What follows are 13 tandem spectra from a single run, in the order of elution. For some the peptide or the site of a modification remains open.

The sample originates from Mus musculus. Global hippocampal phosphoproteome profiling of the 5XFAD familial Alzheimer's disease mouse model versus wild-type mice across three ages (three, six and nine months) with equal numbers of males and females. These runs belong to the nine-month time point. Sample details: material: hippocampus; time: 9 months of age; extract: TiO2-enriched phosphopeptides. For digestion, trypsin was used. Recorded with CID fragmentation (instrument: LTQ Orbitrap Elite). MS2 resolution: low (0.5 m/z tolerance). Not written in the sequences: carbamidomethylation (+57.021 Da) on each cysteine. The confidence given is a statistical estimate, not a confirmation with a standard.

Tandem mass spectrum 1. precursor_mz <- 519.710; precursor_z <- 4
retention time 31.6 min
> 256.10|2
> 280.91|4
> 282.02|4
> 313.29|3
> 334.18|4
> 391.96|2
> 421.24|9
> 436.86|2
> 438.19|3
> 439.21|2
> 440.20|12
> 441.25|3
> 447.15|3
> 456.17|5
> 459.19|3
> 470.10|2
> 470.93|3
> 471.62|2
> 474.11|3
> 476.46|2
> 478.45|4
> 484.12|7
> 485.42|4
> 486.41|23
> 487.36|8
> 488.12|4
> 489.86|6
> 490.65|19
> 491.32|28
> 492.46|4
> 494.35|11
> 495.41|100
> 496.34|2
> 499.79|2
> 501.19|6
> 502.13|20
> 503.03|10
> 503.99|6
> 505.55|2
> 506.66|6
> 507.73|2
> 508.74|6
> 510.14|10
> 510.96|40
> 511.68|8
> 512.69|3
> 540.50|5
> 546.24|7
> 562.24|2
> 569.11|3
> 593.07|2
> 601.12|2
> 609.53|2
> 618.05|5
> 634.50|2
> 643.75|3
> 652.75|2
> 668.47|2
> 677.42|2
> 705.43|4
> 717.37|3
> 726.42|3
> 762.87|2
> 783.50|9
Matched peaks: 440.20 y_4+, 510.96 y_5+, 421.24 y_8++, 783.50 b_14++, 494.35 y_5-NH3+, 511.68 b_10-H3PO4++, 495.41 precursor-H3PO4++++, 441.25 y_4+ isotope
Peptide call: GNKHDDGTQS[+79.9663]DSENAGAHR
Probability correct: 85%
Alternative assignments: GNKHDDGT[+79.9663]QSDSENAGAHR (10%)

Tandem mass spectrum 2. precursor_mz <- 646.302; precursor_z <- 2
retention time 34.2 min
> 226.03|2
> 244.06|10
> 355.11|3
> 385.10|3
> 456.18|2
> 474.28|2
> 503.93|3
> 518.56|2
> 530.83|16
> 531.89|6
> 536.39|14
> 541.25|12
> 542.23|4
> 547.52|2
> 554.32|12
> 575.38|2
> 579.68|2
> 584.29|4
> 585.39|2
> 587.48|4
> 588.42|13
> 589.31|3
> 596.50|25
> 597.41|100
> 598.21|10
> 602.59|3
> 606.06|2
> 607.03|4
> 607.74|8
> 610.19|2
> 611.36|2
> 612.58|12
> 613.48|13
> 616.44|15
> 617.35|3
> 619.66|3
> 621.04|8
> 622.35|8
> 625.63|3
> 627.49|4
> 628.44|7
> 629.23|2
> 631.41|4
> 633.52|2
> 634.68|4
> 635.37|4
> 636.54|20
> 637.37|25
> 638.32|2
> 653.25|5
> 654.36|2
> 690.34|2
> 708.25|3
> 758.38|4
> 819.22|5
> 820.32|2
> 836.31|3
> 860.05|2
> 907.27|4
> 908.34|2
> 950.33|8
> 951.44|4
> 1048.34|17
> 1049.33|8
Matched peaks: 244.06 y_2+, 541.25 y_5+, 708.25 y_6+, 836.31 y_7+, 907.27 y_8+, 554.32 y_10++, 385.10 b_4+, 456.18 b_5+, 584.29 b_6+, 1048.34 b_10+, 226.03 y_2-H2O+, 610.19 y_6-H3PO4+, 690.34 y_6-H2O+, 819.22 y_7-NH3+, 653.25 b_7-H3PO4+, 950.33 b_10-H3PO4+, 597.41 precursor-H3PO4++, 637.37 precursor-H2O++, 542.23 y_5+ isotope, 654.36 b_7-H3PO4+ isotope, 908.34 y_8+ isotope, 951.44 b_10-H3PO4+ isotope, 1049.33 b_10+ isotope
Peptide call: SPAEAKS[+79.9663]PAEPK
Probability correct: 99%

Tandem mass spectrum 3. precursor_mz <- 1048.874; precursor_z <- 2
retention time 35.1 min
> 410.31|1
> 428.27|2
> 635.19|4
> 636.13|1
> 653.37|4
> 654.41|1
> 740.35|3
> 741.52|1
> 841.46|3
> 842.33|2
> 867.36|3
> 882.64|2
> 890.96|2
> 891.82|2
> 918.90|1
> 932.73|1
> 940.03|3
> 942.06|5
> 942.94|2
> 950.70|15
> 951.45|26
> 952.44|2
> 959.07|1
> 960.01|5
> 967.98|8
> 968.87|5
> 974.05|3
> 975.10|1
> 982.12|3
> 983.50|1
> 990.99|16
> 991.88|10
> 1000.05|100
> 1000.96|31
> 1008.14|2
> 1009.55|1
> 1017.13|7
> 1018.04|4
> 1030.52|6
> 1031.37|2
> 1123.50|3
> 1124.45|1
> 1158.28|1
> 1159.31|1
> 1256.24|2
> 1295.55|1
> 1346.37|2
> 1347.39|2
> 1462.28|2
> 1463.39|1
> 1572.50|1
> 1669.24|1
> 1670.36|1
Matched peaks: 428.27 y_4+, 653.37 y_6+, 841.46 y_8+, 1123.50 y_10+, 940.03 y_17++, 635.19 b_6+, 1256.24 b_11+, 1158.28 b_11-H3PO4+, 1346.37 b_13-H3PO4+, 1000.05 precursor-H3PO4++, 636.13 b_6+ isotope, 654.41 y_6+ isotope, 1124.45 y_10+ isotope
Peptide call: AM[+15.9949]GDEDS[+79.9663]GDS[+79.9663]DTSPKPSPK
Probability correct: 85%
Alternative assignments: AM[+15.9949]GDEDS[+79.9663]GDSDTS[+79.9663]PKPSPK (5%)

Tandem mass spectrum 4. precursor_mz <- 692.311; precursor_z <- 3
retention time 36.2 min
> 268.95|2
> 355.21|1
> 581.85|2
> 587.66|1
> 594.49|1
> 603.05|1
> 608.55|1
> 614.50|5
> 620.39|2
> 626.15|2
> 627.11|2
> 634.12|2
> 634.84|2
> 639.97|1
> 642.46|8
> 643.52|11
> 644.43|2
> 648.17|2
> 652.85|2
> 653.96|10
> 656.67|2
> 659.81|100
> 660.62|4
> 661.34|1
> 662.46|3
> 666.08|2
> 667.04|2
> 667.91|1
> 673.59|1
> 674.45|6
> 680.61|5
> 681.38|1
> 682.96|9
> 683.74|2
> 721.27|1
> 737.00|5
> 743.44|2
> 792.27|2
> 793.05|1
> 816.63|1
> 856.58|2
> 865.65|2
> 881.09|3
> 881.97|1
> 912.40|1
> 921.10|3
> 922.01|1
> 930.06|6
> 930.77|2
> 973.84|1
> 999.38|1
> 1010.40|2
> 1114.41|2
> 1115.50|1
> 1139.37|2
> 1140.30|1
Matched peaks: 737.00 y_13++, 865.65 y_15++, 930.06 y_16++, 620.39 y_16+++, 1114.41 b_10+, 643.52 b_17+++, 881.09 y_16-H3PO4++, 921.10 y_16-H2O++, 659.81 precursor-H3PO4+++, 1115.50 b_10+ isotope
Peptide call: SEEEQSSAS[+79.9663]VKKDETNVK
Probability correct: 40%
Alternative assignments: SEEEQSS[+79.9663]ASVKKDETNVK (30%); SEEEQSSASVKKDET[+79.9663]NVK (15%); SEEEQS[+79.9663]SASVKKDETNVK (5%)

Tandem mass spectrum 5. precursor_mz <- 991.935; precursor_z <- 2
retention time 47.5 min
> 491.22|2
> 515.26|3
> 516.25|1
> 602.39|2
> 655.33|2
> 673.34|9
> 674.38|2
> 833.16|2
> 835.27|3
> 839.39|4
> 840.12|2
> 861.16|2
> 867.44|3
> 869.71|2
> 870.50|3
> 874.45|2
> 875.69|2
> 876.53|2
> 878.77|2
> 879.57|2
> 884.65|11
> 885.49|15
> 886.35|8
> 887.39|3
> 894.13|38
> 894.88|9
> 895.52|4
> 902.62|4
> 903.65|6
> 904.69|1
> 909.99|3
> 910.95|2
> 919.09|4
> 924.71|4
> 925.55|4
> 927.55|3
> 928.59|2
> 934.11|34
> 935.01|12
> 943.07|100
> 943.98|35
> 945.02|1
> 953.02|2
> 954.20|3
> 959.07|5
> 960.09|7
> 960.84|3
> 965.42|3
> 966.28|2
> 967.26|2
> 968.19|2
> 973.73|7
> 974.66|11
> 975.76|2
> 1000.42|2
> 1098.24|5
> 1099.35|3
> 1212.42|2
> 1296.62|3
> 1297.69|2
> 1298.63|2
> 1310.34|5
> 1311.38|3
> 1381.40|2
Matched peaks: 515.26 y_5+, 602.39 y_6+, 673.34 y_7+, 885.49 y_9+, 1296.62 y_13+, 884.65 y_16++, 1098.24 b_9+, 1310.34 b_11+, 867.44 y_9-H2O+, 967.26 b_8-NH3+, 1000.42 b_9-H3PO4+, 1212.42 b_11-H3PO4+, 943.07 precursor-H3PO4++, 674.38 y_7+ isotope, 1099.35 b_9+ isotope, 1297.69 y_13+ isotope, 1311.38 b_11+ isotope
Peptide call: KSHS[+79.9663]S[+79.9663]PSLNPDASPVTAK
Probability correct: 50%
Alternative assignments: KSHSS[+79.9663]PS[+79.9663]LNPDASPVTAK (25%); KSHS[+79.9663]SPS[+79.9663]LNPDASPVTAK (10%); KS[+79.9663]HSS[+79.9663]PSLNPDASPVTAK (5%)

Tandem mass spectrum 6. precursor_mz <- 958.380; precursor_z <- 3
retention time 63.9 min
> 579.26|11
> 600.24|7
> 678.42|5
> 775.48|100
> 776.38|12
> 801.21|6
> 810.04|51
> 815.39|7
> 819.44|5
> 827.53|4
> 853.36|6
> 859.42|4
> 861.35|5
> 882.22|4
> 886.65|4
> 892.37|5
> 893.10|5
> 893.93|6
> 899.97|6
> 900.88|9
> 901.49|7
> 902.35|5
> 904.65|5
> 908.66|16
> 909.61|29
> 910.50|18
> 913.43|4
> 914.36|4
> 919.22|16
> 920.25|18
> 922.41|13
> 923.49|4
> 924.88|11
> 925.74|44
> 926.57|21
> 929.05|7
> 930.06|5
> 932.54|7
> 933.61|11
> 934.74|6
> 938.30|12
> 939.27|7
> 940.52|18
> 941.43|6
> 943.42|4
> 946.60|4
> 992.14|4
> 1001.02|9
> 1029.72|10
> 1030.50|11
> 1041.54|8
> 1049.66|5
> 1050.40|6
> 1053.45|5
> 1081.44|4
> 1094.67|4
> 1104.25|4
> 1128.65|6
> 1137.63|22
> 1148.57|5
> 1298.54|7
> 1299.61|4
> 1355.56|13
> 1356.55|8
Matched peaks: 579.26 y_5+, 678.42 y_6+, 775.48 y_7+, 938.30 y_8+, 1053.45 y_9+, 922.41 y_15++, 1029.72 y_17++, 1137.63 y_19++, 600.24 b_5+, 815.39 b_7+, 1030.50 b_9+, 919.22 b_16-H3PO4++, 1001.02 b_17-H3PO4++, 925.74 precursor-H3PO4+++, 776.38 y_7+ isotope, 939.27 y_8+ isotope
Peptide call: EIEDLSQSQS[+79.9663]PES[+79.9663]ETDYPVSTDTR
Probability correct: 65%
Alternative assignments: EIEDLSQSQS[+79.9663]PESET[+79.9663]DYPVSTDTR (20%)

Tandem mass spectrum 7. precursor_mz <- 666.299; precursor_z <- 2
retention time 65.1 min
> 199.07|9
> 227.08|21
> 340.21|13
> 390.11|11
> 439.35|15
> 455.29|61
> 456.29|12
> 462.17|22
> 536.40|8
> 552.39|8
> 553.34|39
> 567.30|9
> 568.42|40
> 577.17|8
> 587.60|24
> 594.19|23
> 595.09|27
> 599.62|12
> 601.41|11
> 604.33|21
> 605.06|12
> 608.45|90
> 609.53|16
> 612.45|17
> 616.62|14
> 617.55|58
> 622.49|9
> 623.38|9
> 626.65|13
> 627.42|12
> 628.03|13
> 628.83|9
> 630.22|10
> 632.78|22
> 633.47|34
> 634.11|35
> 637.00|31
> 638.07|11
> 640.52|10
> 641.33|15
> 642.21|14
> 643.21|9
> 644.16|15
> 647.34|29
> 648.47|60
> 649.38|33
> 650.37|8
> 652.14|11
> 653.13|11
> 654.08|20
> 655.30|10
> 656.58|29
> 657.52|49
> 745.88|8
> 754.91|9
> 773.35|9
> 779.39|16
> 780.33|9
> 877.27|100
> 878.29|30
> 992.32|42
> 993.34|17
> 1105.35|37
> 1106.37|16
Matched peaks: 877.27 y_7+, 439.35 y_7++, 992.32 y_8+, 1105.35 y_9+, 553.34 y_9++, 227.08 b_2+, 340.21 b_3+, 455.29 b_4+, 552.39 b_5+, 779.39 y_7-H3PO4+, 199.07 a_2+, 617.55 precursor-H3PO4++, 657.52 precursor-H2O++, 456.29 b_4+ isotope, 878.29 y_7+ isotope, 993.34 y_8+ isotope, 1106.37 y_9+ isotope
Peptide call: LLLDPSS[+79.9663]T[+79.9663]PTK
Probability correct: 40%
Alternative assignments: LLLDPS[+79.9663]ST[+79.9663]PTK (20%); LLLDPSS[+79.9663]TPT[+79.9663]K (15%); LLLDPSST[+79.9663]PT[+79.9663]K (10%)

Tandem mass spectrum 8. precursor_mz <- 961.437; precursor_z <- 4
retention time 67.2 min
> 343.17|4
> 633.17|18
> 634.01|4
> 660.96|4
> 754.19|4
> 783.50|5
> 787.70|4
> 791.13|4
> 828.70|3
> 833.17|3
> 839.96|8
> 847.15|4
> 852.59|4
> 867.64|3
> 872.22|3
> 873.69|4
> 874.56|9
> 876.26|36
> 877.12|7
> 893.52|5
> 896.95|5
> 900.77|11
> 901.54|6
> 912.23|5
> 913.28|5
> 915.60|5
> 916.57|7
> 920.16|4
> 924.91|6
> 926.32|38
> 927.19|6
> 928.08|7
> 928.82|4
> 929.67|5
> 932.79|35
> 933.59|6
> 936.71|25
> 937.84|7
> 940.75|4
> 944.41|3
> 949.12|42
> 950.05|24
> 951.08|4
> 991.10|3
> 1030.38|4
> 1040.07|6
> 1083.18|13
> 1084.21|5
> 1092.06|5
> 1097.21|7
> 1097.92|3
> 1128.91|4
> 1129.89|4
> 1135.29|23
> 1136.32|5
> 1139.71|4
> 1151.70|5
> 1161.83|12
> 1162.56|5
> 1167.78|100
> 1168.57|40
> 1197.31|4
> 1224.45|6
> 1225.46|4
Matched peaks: 900.77 y_16++, 949.12 y_17++, 633.17 y_17+++, 1083.18 y_19++, 1139.71 y_20++, 1167.78 y_30+++, 343.17 b_4+, 915.60 b_9+, 839.96 b_15++, 791.13 b_15-H3PO4++, 874.56 b_16-H2O++, 924.91 b_17-H3PO4++, 1135.29 y_29+++ or b_20++
Peptide call: ATAVPDSLCKT[+79.9663]PEDIST[+79.9663]PPEGTKPCLQTPVTSER
Probability correct: 30%
Alternative assignments: ATAVPDS[+79.9663]LCKTPEDIST[+79.9663]PPEGTKPCLQTPVTSER (15%); ATAVPDSLCKT[+79.9663]PEDIS[+79.9663]TPPEGTKPCLQTPVTSER (15%); ATAVPDS[+79.9663]LCKTPEDIS[+79.9663]TPPEGTKPCLQTPVTSER (10%)

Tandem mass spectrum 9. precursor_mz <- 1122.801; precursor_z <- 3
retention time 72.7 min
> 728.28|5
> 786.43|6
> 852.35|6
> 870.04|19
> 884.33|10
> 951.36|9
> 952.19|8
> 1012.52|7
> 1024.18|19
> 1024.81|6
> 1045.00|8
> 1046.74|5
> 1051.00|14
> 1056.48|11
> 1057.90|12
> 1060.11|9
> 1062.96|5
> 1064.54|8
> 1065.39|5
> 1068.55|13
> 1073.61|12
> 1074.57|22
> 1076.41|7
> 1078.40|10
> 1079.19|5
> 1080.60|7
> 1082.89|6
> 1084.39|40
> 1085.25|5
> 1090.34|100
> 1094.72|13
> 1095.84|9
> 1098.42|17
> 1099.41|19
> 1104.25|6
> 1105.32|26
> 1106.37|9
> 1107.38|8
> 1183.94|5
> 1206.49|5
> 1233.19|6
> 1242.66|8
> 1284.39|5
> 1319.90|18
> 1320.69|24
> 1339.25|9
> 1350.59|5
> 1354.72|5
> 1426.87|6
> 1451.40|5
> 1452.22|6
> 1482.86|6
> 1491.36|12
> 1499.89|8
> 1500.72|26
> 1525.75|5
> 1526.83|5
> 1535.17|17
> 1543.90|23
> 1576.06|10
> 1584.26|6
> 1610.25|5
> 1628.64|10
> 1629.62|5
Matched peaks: 728.28 y_6+, 884.33 y_7+, 1084.39 y_9+, 870.04 y_15++, 951.36 y_16++, 1073.61 y_18++, 1584.26 y_28++, 1350.59 b_13+, 1628.64 b_15+, 1319.90 b_24++, 1535.17 y_28-H3PO4++, 1354.72 b_25-H3PO4++, 1090.34 precursor-H3PO4+++, 1085.25 y_9+ isotope, 1629.62 b_15+ isotope
Peptide call: AQPAPPELNSESEDYS[+79.9663]PSSSETVRS[+79.9663]PNSPF
Probability correct: 45%
Alternative assignments: AQPAPPELNSESEDYS[+79.9663]PSSSETVRSPNS[+79.9663]PF (40%)

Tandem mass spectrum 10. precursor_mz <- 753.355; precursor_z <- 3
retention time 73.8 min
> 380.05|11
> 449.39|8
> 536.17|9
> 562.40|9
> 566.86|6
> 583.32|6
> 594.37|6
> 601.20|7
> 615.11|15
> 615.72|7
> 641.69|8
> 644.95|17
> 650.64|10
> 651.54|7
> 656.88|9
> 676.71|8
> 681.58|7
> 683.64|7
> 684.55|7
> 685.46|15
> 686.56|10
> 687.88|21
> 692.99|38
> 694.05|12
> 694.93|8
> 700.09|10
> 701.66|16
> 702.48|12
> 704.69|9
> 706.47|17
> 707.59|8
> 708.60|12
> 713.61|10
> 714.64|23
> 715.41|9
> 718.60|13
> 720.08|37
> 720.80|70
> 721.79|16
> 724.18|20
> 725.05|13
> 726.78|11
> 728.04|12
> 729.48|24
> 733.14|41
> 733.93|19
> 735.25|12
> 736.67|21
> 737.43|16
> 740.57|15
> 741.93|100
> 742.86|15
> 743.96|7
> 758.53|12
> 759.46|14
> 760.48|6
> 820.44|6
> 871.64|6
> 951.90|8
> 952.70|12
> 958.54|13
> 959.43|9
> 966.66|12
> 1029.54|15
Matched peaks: 449.39 y_5+, 562.40 y_6+, 758.53 y_8+, 871.64 y_9+, 958.54 y_10+, 1029.54 y_11+, 951.90 y_18++, 741.93 b_13-H2O++, 720.80 precursor-H3PO4+++, 959.43 y_10+ isotope
Peptide call: S[+79.9663]STPS[+79.9663]PERQVASIPVLSGGTK
Probability correct: 30%
Alternative assignments: SST[+79.9663]PS[+79.9663]PERQVASIPVLSGGTK (30%); SS[+79.9663]TPS[+79.9663]PERQVASIPVLSGGTK (15%)

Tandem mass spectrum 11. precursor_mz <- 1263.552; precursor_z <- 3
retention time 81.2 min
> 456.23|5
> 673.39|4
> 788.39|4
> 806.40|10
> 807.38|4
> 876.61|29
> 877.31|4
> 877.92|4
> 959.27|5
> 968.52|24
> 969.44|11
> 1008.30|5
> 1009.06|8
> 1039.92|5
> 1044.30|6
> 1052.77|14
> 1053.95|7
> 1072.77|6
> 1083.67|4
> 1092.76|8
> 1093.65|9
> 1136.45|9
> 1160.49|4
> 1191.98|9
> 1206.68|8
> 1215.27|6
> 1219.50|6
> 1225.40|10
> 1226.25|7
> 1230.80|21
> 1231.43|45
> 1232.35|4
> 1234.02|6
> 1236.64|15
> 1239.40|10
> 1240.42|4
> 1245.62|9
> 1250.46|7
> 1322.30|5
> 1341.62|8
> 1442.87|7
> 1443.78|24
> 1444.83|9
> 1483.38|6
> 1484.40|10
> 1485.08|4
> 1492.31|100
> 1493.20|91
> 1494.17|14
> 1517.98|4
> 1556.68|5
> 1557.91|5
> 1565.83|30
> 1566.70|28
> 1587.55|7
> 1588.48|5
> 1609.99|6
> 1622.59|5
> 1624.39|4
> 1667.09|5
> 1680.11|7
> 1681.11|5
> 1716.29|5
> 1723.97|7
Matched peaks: 456.23 y_4+, 876.61 y_18++, 968.52 y_20++, 1052.77 y_22++, 1136.45 y_23++, 1322.30 y_26++, 1492.31 y_29++, 1565.83 y_30++, 1225.40 y_35+++, 806.40 b_7+, 1667.09 b_32++, 1556.68 y_30-H2O++, 1587.55 b_14-H3PO4+, 1443.78 y_28++ or b_29-H3PO4++, 1230.80 precursor-H3PO4+++, 807.38 b_7+ isotope, 1588.48 b_14-H3PO4+ isotope
Peptide call: DSLDDLFPNEDEQS[+79.9663]PAPSPGGGDVAAQHGGYEIPAR
Probability correct: 75%
Alternative assignments: DSLDDLFPNEDEQSPAPS[+79.9663]PGGGDVAAQHGGYEIPAR (15%)

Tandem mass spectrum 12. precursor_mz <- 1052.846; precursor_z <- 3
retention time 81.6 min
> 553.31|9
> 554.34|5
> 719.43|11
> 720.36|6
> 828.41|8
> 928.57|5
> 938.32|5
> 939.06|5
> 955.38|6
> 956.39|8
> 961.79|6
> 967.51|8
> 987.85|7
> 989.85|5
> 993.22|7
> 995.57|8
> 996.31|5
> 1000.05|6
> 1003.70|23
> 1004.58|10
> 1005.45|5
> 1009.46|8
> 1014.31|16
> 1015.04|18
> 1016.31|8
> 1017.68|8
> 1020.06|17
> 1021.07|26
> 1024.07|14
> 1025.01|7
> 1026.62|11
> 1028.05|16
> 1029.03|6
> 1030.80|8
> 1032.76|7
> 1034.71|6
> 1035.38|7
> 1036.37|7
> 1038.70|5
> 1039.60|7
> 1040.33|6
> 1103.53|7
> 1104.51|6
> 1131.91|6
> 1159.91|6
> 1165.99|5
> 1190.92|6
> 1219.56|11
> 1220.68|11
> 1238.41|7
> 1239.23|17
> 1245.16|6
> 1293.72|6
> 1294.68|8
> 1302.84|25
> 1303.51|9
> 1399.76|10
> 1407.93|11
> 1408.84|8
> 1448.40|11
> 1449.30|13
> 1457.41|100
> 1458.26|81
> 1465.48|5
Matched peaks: 553.31 y_5+, 828.41 y_7+, 956.39 y_8+, 1219.56 y_22++, 719.43 b_7+, 1103.53 b_11+, 1015.04 b_19++, 1302.84 b_24++, 1457.41 b_27++, 1039.60 y_9-H2O+, 1448.40 b_27-H2O++, 720.36 b_7+ isotope
Peptide call: VQPPSPLPSSIDSNSS[+79.9663]PEEATQFQPIVPK
Probability correct: 50%
Alternative assignments: VQPPSPLPSSIDSNS[+79.9663]SPEEATQFQPIVPK (15%); VQPPSPLPSSIDS[+79.9663]NSSPEEATQFQPIVPK (10%); VQPPSPLPS[+79.9663]SIDSNSSPEEATQFQPIVPK (5%)

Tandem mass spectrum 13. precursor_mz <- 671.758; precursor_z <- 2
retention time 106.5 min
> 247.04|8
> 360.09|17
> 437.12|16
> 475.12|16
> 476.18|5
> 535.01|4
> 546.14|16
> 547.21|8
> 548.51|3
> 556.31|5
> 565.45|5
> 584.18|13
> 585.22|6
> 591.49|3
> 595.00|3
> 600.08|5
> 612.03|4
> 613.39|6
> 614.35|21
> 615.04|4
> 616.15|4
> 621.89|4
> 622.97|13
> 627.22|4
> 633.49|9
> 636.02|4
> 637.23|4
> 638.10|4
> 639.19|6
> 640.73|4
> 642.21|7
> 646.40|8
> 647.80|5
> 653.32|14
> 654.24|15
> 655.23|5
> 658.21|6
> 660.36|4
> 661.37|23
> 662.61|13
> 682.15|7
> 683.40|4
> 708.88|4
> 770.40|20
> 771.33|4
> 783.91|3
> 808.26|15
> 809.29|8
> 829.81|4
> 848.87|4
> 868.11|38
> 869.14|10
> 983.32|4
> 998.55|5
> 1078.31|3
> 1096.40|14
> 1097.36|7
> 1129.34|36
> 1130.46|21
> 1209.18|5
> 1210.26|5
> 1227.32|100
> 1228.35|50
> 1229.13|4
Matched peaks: 247.04 y_2+, 360.09 y_3+, 475.12 y_4+, 661.37 y_6+, 808.26 y_7+, 535.01 b_4+, 682.15 b_5+, 868.11 b_7+, 983.32 b_8+, 1096.40 b_9+, 1227.32 b_10+, 437.12 b_4-H3PO4+, 584.18 b_5-H3PO4+, 1078.31 b_9-H2O+, 1129.34 b_10-H3PO4+, 622.97 precursor-H3PO4++, 476.18 y_4+ isotope, 585.22 b_5-H3PO4+ isotope, 809.29 y_7+ isotope, 869.14 b_7+ isotope, 1097.36 b_9+ isotope, 1130.46 b_10-H3PO4+ isotope, 1228.35 b_10+ isotope
Peptide call: GFS[+79.9663]YFGEDLMP
Probability correct: 99%